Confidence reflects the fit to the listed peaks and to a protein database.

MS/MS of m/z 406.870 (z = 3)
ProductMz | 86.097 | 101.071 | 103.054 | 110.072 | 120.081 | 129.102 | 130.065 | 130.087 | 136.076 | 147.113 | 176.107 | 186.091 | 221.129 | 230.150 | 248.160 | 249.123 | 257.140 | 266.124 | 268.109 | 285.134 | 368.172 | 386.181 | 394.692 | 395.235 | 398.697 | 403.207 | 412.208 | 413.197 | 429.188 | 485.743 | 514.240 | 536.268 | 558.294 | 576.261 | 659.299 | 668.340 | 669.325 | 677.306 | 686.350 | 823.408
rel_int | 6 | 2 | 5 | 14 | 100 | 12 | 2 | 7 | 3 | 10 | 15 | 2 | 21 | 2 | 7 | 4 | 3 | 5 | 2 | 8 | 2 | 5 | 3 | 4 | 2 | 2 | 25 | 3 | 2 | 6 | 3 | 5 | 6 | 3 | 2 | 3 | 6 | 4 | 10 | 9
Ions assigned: y1+ (147.113), y2+ (248.160), y4+ (558.294), y5+ (686.350), y6+ (823.408), y6++ (412.208), y7++ (485.743), y8++ (536.268), b2+ (249.123), y1-H2O+ (129.102), y1-NH3+ (130.087), y2-H2O+ (230.150), y5-H2O+ (668.340), y5-NH3+ (669.325), y6-H2O++ (403.207), a2+ (221.129), FH-CO internal (257.140), HQ internal (266.124), FH internal (285.134), TFH-H2O internal (368.172), TFH internal (386.181), HQY internal (429.188), TFHQ internal (514.240), FHQY internal (576.261), immonium Q (101.071), immonium H (110.072), immonium F (120.081), immonium Y (136.076)
Interpretation: FTFHQYFTK 99%
Matched intensity: 85%; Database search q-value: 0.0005; Neutral mass: 1217.588 Da; Order not shown by the fragments: Y6-F7

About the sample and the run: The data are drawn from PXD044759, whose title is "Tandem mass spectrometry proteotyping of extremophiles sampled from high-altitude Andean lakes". Environmental isolates cultivated from high-altitude Andean lakes were identified by tandem mass spectrometry proteotyping and compared with 16S rRNA gene sequencing. This dataset holds the shotgun proteome of isolate SS13, a potential new genus related to Chromatiaceae/Alteromonadaceae, searched against a Rheinheimera pan-proteome and its own genome-derived database. Cells grown in liquid culture; proteins loaded on SP3 beads, reduced, alkylated and trypsin-digested; peptides analysed by shotgun LC-MS/MS on a Q Exactive HF. Recorded for this sample: organism: unclassified Chromatiaceae bacterium; strain: isolate SS13; material: cells. Digested with trypsin. MS used: Q Exactive HF.